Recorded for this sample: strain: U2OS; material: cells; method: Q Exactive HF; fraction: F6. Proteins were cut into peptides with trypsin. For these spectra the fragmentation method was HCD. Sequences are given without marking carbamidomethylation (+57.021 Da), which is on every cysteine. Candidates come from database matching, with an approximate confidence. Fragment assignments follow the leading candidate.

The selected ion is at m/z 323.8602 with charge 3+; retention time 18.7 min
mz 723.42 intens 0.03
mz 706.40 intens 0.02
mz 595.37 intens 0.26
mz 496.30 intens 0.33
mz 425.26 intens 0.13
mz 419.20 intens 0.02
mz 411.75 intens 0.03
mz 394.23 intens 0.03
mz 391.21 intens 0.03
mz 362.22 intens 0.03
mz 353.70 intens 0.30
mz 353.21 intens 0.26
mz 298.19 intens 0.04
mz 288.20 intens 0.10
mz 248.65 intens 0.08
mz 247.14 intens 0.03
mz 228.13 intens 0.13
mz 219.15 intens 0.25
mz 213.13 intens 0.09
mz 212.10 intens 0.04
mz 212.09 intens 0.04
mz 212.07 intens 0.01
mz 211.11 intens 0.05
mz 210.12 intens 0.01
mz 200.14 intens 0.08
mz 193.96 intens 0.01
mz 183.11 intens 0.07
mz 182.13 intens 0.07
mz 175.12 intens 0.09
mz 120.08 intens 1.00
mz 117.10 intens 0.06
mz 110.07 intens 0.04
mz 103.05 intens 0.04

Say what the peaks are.
imm(F)	120.08
y4	496.30
y6-17^2	353.70
y5	595.37
a2	219.15
int VQ	228.13
y3	425.26
y2	288.20
y1	175.12
y3^2	213.13
int VQ-28	200.14
y4^2	248.65
y5^2	298.19
imm(H)	110.07
y6^2	362.22
b2	247.14
y7^2	411.75
y6	723.42
y6-17	706.40

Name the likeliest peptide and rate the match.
{"FVQVAHLR": "99%"}

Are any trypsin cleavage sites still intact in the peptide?
Missed cleavages: none.

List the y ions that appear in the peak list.
y1, y2, y3, y4, y5, y6 and y7.

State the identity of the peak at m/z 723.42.
The signal at m/z 723.42 corresponds to y6, namely the last 6 residues (QVAHLR), charge 1+.